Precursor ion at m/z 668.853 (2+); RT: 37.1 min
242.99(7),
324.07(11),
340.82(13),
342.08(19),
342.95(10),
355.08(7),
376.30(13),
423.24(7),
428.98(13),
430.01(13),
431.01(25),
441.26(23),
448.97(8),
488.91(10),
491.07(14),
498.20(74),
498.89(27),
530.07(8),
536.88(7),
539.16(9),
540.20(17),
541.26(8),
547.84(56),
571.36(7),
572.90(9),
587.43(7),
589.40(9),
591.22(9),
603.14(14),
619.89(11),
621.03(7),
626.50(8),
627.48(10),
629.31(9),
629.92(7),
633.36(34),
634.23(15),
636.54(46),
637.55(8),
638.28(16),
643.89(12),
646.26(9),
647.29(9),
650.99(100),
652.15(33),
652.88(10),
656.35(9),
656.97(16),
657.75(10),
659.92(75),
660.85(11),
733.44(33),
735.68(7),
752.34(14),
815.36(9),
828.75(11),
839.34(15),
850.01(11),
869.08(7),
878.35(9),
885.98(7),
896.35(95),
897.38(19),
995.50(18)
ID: EIVVGSNM(ox)DK(tmt) (99%)
Modified residues: oxidation on M8 and a TMT 6/10/11-plex tag on K10
Molecular formula: C53[13C]4H98N13[15N]O20S
Calculated mass: 1335.6907 Da
Explained intensity: 40%
Cleavages seen: 7 of 9
Measured neutral mass: 1335.691 Da
Fragment assignments:
| m/z | ion |
|---|---|
| 376.30 | y1 |
| 638.28 | y3 |
| 752.34 | y4 |
| 839.34 | y5 |
| 896.35 | y6 |
| 995.50 | y7 |
| 547.84 | y8++ |
| 242.99 | b2 |
| 342.08 | b3 |
| 441.26 | b4 |
| 498.20 | b5 |
| 878.35 | y6-H2O |
| 324.07 | b3-H2O |
| 423.24 | b4-H2O |
| 659.92 | p-H2O++ |
| 897.38 | y6 M+1 |

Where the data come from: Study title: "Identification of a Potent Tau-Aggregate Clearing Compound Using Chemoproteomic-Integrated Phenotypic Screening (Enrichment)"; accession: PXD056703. Derived from Homo sapiens. Sample details: strain: SH-SY5Y; material: cell lysate; extract: streptavidin enrichment of probe-labelled proteins. Digestion: trypsin. The instrument in this experiment was Orbitrap Fusion Lumos; ions were fragmented by CID. Fragment m/z values are accurate only to about 0.5.